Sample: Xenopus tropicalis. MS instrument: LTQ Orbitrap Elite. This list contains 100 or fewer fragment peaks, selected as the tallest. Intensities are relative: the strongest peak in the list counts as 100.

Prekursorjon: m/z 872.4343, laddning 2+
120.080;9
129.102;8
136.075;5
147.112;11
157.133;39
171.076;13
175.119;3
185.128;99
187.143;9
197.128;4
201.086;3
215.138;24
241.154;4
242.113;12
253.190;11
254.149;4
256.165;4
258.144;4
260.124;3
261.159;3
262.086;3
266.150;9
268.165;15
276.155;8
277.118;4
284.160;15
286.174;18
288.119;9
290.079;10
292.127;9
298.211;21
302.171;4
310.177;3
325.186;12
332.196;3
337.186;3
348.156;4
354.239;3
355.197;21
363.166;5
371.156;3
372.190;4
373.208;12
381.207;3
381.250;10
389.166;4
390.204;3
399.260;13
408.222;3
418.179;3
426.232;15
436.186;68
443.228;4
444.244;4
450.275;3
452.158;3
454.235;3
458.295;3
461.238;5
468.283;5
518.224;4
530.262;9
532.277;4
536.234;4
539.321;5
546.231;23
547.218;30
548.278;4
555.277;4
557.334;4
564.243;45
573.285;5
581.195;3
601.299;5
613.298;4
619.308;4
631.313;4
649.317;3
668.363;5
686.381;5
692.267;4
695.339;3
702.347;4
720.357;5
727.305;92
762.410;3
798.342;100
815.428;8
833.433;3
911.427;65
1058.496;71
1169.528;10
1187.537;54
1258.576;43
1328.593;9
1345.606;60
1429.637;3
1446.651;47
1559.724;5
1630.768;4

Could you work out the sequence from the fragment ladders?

The precursor at m/z 872.4343, charge 2+, has a neutral mass of 1742.854 Da.

In the y series, reading runs from the C-terminus and begins at water plus a proton (19.018):
y1 147.112: +128.094 = K
y2 276.155: +129.043 = E
y3 436.186: +160.031 = C(+57.02)
y4 564.243: +128.057 = Q
y5 727.305: +163.062 = Y
y6 798.342: +71.037 = A
y7 911.427: +113.085 = L/I
y8 1058.496: +147.069 = F
y9 1187.537: +129.041 = E
y10 1258.576: +71.039 = A
y11 1345.606: +87.030 = S
y12 1446.651: +101.045 = T
y13 1559.724: +113.073 = L/I
y14 1630.768: +71.044 = A
Subtract the last y ion from the whole peptide (MH+): 113.09 = L/I

b series, reading in from the N-terminus, initial value a proton (1.007):
b2 185.128: +184.121 = a gap consistent with A + L/I
b3 298.211: +113.083 = L/I
b4 399.260: +101.049 = T
b(n) 833.433: +434.173 = an unassigned stretch

The spectrum matches LALTSAEFLAYQC(+57.02)EK, whose calculated mass is 1742.855 Da. Telling L from I takes more than these masses.

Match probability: 99%
Assigned peaks: {"147.112": "y_1", "276.155": "y_2", "436.186": "y_3", "564.243": "y_4", "727.305": "y_5", "798.342": "y_6", "911.427": "y_7", "1058.496": "y_8", "1187.537": "y_9", "1258.576": "y_10", "1345.606": "y_11", "1446.651": "y_12", "1559.724": "y_13", "1630.768": "y_14", "185.128": "b_2", "298.211": "b_3", "399.260": "b_4", "833.433": "b_8", "129.102": "y_1-18", "258.144": "y_2-18", "418.179": "y_3-18", "546.231": "y_4-18", "547.218": "y_4-17", "1169.528": "y_9-18", "1429.637": "y_12-17", "381.250": "b_4-18", "468.283": "b_5-18", "539.321": "b_6-18", "668.363": "b_7-18", "815.428": "b_8-18", "157.133": "a_2", "187.143": "internal LT-28", "197.128": "internal LT-18", "201.086": "internal AE", "215.138": "internal LT", "242.113": "internal TSA-18", "260.124": "internal TSA", "261.159": "internal FL", "262.086": "internal C(+57.02)E-28", "268.165": "internal ALT-18", "277.118": "internal EF", "284.160": "internal LTS-18", "286.174": "internal ALT", "288.119": "internal SAE", "290.079": "internal C(+57.02)E", "292.127": "internal YQ", "302.171": "internal LTS", "332.196": "internal FLA", "348.156": "internal AEF", "363.166": "internal AYQ", "372.190": "internal EFL-18", "373.208": "internal ALTS", "389.166": "internal TSAE", "390.204": "internal EFL", "452.158": "internal YQC(+57.02)", "461.238": "internal AEFL", "581.195": "internal YQC(+57.02)E", "120.080": "F immonium", "136.075": "Y immonium"}